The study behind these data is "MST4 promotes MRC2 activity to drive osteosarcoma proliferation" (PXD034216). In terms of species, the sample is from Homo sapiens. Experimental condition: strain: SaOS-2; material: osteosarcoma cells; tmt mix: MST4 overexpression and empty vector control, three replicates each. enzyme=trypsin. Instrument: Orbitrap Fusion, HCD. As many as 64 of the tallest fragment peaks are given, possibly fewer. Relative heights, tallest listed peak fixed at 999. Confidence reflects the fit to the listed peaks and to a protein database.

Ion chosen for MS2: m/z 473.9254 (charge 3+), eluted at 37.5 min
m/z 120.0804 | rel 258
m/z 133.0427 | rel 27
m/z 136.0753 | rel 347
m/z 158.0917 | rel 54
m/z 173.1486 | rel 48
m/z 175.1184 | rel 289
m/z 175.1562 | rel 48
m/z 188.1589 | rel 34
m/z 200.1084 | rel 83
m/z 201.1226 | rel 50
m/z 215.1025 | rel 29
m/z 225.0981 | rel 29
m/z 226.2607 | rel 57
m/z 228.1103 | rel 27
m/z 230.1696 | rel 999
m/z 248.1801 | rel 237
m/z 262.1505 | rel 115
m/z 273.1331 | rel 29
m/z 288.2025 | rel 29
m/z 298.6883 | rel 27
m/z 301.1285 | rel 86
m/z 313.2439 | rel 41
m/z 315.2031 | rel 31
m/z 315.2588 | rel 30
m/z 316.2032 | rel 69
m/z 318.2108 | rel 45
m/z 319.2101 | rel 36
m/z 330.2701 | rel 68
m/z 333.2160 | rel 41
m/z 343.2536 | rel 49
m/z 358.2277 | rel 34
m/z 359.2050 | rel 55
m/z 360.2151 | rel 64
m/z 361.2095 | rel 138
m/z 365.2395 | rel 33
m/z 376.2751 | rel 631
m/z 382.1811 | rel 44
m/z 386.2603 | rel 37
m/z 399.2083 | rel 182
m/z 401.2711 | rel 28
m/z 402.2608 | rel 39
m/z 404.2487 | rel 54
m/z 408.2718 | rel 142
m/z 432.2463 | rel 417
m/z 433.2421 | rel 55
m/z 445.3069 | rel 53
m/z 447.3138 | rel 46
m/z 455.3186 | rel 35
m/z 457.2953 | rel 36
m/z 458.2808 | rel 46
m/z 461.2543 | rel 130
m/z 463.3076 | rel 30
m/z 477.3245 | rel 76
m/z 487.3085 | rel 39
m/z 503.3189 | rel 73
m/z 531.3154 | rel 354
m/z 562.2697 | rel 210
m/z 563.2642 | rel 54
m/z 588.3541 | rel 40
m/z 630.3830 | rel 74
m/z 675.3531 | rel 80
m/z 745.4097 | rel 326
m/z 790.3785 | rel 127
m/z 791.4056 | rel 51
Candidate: [TMT6plex]-MAVVDIYHSR
Match probability: 99%
Elemental formula: C60[13C]4H103N16[15N]O17S; Precursor error: +0.0 ppm; Bond coverage: 9 of 9; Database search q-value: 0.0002; Protein: Transcriptional adapter 2-alpha (TADA2A, O75478)
Peaks accounted for:
136.08 imm. Y
158.09 y1-NH3
175.12 y1
200.11 y3++
215.10 int(VD)
225.10 int(HS)
230.17 whole tag
262.15 y2
273.13 int(YH-CO)
301.13 int(YH)
333.22 a1
361.21 b1
382.18 y3-NH3
399.21 y3
404.25 a2
432.25 b2
503.32 a3
531.32 b3
562.27 y4
630.38 b4
675.35 y5
745.41 b5
790.38 y6